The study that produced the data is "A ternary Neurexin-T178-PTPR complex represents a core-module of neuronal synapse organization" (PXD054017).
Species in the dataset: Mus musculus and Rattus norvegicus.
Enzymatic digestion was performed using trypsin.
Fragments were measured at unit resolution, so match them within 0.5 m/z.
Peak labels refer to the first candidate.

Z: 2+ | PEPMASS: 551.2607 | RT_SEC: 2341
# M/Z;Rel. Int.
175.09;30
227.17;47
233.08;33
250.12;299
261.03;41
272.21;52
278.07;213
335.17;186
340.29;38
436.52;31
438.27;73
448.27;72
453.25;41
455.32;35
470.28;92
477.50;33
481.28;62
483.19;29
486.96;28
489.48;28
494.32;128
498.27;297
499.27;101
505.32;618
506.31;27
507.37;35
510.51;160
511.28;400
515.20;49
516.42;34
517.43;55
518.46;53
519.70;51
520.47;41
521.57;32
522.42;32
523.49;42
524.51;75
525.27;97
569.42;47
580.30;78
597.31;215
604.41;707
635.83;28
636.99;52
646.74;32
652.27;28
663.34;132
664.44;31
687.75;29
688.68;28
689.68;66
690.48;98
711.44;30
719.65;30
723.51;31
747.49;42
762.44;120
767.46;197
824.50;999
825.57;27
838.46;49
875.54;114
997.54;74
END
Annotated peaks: 824.50 (y(7)); 604.41 (y(5)); 505.32 (y(4)); 250.12 (a(2)); 498.27 (b(4)); 597.31 (b(5)); 278.07 (b(2)); 767.46 (y(6)); 335.17 (b(3)); 494.32 (y(8)²⁺); 499.27 (b(4) isotope); 470.28 (a(4)); 580.30 (b(5)-NH3); 448.27 (y(3)); 481.28 (b(4)-NH3); 175.09 (y(1)); 506.31 (y(4) isotope); 825.57 (y(7) isotope)
Putative peptide: NYGYVGC[Carbamidomethyl]IR
Estimated probability: 0.99
Molecular formula: C48H72N14O14S
Bonds covered: 7 of 8
Measured neutral mass: 1100.507 Da
Stretches of unproven order: C7-I8